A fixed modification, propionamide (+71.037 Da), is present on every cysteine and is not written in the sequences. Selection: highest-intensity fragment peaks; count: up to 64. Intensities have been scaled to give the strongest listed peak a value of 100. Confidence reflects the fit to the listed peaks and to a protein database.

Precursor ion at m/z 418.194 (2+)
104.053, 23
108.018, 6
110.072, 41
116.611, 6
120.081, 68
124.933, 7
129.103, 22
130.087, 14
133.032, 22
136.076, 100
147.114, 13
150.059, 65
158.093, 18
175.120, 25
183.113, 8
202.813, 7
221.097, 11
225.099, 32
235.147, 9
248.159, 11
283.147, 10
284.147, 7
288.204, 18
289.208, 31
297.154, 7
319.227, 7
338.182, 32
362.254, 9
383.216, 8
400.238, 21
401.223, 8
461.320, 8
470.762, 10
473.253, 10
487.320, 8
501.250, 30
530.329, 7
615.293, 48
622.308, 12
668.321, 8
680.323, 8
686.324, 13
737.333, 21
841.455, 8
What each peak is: Imm-M (104.053), Imm-H (110.072), Imm-Y (136.076), y1 (150.059), y2 (221.097), b2 (225.099), b3 (338.182), a4 (473.253), b4 (501.250), b5 (615.293), b6-H2O (668.321), b6 (686.324)
Possible peptides: {"HSLYNAM": "fairly high"}
Formula: C36H54N10O11S
Theoretical neutral mass: 834.3694 Da
Explained intensity: 48%
Backbone bonds with an ion: 5 of 6
Residues whose order the peaks leave open: H1-S2

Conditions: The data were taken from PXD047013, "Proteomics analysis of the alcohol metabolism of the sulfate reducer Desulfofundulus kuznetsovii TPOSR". Source organism: Desulfofundulus sp. TPOSR. Recorded for this sample: strain: TPOSR (DSM 110707); genome: GCF_011393055.1; material: cells; treatment: lactate (20 mM) as electron donor; time: mid-exponential phase. The protease used was trypsin. Precursors were fragmented using HCD; instrument: Orbitrap Exploris 480.